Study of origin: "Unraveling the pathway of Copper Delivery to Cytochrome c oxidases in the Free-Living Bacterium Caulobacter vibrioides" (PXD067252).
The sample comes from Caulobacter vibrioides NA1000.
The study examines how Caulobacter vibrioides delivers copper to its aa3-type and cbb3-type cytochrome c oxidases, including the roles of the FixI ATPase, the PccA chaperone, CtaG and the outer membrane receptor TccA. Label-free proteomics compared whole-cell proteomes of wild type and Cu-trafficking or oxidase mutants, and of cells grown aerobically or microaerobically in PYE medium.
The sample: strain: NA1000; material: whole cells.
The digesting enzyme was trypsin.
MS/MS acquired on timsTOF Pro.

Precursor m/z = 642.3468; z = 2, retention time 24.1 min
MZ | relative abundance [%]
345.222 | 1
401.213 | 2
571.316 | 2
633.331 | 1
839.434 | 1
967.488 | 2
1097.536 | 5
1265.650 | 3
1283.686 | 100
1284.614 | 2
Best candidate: WLQERPEVAR
Confidence: tentative
Observed mass: 1282.679 Da
Assigned peaks: 345.222 [y3]; 571.316 [y5]; 633.331 [parent-18^2]; 839.434 [y7-17]; 967.488 [y8-17]; 1283.686 [parent]